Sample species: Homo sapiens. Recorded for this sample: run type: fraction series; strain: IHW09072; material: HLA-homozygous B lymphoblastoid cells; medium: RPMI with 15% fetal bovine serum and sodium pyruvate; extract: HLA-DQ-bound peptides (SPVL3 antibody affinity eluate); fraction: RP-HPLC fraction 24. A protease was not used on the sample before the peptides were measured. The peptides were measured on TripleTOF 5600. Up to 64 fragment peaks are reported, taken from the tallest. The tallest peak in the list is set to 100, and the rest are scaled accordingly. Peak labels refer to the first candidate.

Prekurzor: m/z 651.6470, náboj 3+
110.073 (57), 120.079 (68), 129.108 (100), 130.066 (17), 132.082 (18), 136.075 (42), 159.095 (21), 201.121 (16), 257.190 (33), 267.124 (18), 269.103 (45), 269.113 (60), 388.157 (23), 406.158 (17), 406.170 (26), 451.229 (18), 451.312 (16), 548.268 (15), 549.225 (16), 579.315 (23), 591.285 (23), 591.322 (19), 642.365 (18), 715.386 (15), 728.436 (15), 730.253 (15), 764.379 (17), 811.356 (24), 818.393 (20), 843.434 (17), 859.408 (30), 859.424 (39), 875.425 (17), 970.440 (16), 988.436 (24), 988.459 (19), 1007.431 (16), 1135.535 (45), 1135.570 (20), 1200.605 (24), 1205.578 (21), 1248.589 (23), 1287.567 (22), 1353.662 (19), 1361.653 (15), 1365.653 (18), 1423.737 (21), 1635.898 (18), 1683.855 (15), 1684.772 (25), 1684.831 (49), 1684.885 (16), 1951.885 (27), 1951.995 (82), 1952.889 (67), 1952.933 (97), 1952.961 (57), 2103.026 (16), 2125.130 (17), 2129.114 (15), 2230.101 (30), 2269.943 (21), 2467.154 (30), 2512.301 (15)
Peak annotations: parent (1952.933) | Imm-F (120.079) | Imm-H (110.073) | y13 (1684.831) | y9 (1135.535) | b2 (269.103) | y7 (859.408) | b3 (406.170) | y10 (1248.589) | b3-18 (388.157) | b6 (818.393) | y8 (988.459) | y8-18 (970.440) | y11 (1361.653)
Peptide candidates:
* MHHWLLFEMSRHSLE (0.99)
Chemical formula: C88H129N25O22S2; Calculated mass: 1951.9185 Da; Mass error: +0.3 ppm; Cleavages seen: 7 of 14; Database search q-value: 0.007; Protein match: HLA class II histocompatibility antigen gamma chain (CD74, P04233); Organism: Homo sapiens; Measured neutral mass: 1951.919 Da; Residues the ladder does not order: M1-H2, M9-E15